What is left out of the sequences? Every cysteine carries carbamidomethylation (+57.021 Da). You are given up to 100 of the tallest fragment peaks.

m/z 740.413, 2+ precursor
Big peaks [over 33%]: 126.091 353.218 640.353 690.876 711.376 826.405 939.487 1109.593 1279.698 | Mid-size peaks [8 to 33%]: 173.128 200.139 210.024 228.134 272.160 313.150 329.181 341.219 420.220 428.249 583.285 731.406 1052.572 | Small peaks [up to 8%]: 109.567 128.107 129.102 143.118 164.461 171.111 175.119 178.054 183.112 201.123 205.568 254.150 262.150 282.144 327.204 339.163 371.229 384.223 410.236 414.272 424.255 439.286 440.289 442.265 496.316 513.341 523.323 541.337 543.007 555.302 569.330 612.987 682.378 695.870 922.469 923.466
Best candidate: VTK[+42.0106]GLLDKYGTSR
Assignment confidence: 0.99
Competing matches: none
PTMs: acetylation on K3
Elemental formula: C65H110N18O21
Share of listed intensity explained: 87%
Peak annotations:
ion	m/z
K(ac)-NH3 immonium	126.091
K(ac) immonium	143.118
int GL	171.111
a2+	173.128
y1+	175.119
b2-H2O+	183.112
int K[+42.0106]G-CO	200.139
b2+	201.123
int K[+42.0106]G	228.134
int TK[+42.0106]-H2O	254.150
y2+	262.150
int TK[+42.0106]	272.160
int TK[+42.0106]G	329.181
int K[+42.0106]GL	341.219
b3-H2O+	353.218
b3+	371.229
b4-H2O+	410.236
y4+	420.220
b4+	428.249
int TK[+42.0106]GL	442.265
a5+	513.341
b5-H2O+	523.323
b5+	541.337
y10++	555.302
y5+	583.285
y11++	640.353
y12++	690.876
y6+	711.376
precursor-H2O++	731.406
y7+	826.405
y8-NH3+	922.469
y8-NH3+ M+1	923.466
y8+	939.487
y9+	1052.572
y10+	1109.593
y11+	1279.698

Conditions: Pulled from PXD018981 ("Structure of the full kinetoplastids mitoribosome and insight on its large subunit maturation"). Organisms in this study: Leishmania tarentolae and Trypanosoma cruzi cruzi. Instrument used: Q Exactive.